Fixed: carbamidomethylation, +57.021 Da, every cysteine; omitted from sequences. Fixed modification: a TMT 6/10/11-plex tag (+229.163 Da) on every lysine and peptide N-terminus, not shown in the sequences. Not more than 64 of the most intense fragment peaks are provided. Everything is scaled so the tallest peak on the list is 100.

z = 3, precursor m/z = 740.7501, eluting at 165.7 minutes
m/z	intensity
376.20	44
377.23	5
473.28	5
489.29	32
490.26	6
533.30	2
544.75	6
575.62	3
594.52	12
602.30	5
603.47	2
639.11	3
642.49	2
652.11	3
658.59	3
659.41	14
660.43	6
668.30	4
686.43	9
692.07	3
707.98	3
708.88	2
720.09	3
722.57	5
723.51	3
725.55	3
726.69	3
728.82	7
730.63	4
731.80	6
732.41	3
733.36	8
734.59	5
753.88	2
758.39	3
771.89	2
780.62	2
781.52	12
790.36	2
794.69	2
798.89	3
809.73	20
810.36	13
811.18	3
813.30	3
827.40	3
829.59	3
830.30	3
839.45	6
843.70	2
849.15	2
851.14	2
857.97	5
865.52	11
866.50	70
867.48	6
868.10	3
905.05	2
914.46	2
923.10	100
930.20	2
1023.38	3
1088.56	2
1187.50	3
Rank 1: LLNYPEEVDCVGLIK [0.99]
Modified residues: only the fixed ones
Calculated monoisotopic mass: 2219.2277 Da
Precursor mass error: +0.3 ppm
Intensity explained: 68%
Backbone bonds with an ion: 8 of 14
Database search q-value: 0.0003
Protein: Centrosomal protein of 44 kDa (CEP44, Q9C0F1)
Protein positions: 19-33
Order not fixed by the main ion series: L1-Y4, P5-E7, D9-C10
Assignments: 376.20 (y1); 377.23 (y1 isotope); 489.29 (y2); 490.26 (y2 isotope); 544.75 (b7^2+); 594.52 (b8^2+); 602.30 (y3); 603.47 (y3 isotope); 659.41 (y4); 660.43 (y4 isotope); 731.80 (b10^2+); 733.36 (b4); 758.39 (y5); 781.52 (b11^2+); 809.73 (b12^2+); 866.50 (b13^2+); 923.10 (b14^2+); 1088.56 (b7); 1187.50 (b8)

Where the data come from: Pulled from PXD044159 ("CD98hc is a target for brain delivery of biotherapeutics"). The sample is from Homo sapiens. Digestion enzyme: trypsin. Setup: Orbitrap Fusion, CID. MS2 resolution: low (0.5 m/z tolerance).